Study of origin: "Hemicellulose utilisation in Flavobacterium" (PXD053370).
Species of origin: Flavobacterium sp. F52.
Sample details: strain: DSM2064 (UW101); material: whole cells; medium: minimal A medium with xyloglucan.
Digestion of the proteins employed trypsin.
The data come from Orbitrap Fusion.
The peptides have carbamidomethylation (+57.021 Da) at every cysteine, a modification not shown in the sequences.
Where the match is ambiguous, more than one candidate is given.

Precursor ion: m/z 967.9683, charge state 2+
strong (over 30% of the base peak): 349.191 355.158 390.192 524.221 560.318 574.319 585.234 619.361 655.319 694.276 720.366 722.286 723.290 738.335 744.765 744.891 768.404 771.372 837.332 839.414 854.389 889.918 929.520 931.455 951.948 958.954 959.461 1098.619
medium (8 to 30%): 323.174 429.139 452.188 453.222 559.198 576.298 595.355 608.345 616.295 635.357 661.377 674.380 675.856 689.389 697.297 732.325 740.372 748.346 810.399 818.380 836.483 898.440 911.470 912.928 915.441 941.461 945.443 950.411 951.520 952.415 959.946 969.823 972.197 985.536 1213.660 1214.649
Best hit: GVCMHHDLGPLGSAINTR
Reliability: 90%
Other contenders: none close
Mods: only the fixed ones | Chemical formula: C80H131N27O25S2 | Theoretical neutral mass: 1933.9251 Da | Precursor mass error: -1.6 ppm | Intensity explained: 18% | Bond coverage: 6 of 17 | Residues the ladder does not order: G1-V2, C3-H5, G9-S13, A14-R18
Fragment matches:
y5: 574.319
y10: 985.536
y11: 1098.619
y12: 1213.660
y13 2+: 675.856
y16 2+: 889.918
b5: 585.234
b6: 722.286
b8: 950.411
p-H2O 2+: 958.954
p-NH3 2+: 959.461